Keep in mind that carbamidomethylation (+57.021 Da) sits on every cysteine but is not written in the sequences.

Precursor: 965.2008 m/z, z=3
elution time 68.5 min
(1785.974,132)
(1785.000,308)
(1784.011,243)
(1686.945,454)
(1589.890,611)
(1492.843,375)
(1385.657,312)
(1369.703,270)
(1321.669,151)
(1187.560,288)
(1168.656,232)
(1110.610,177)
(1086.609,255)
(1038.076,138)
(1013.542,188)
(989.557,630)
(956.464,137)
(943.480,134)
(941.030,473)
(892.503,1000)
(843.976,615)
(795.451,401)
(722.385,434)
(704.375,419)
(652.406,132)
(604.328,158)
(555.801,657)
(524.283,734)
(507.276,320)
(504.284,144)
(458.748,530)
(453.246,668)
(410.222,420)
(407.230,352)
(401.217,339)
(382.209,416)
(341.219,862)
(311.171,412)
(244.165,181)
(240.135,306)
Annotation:
244.17 → y2
341.22 → y3
652.41 → y6
1168.66 → y11
1492.84 → y14
1589.89 → y15
795.45 → y15^2+
1686.95 → y16
843.98 → y16^2+
1784.01 → y17
892.50 → y17^2+
941.03 → y18^2+
989.56 → y19^2+
1038.08 → y20^2+
1086.61 → y21^2+
240.14 → b3
311.17 → b4
382.21 → b5
453.25 → b6
524.28 → b7
722.39 → b9
1013.54 → b12
704.38 → b9-H2O
1785.00 → y17 M+1
Rank 1: PAAAAAAPTPPPPPPPPQVSQTTVTPLPPK
Confidence: 99%
Other contenders: none close
Mods: none | Formula: C134H213N33O38 | Intensity explained: 70% | Cleavages seen: 17 of 29 | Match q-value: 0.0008 | Protein: Uncharacterized protein (Esi_0020_0173, D8LI03) | Protein positions: 51-80 | Observed mass: 2892.581 Da

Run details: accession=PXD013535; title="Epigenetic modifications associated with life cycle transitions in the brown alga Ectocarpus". The sample derives from Ectocarpus siliculosus. Protease for the digest: trypsin. For these measurements the instrument was Q Exactive HF-X and fragmentation was done by HCD.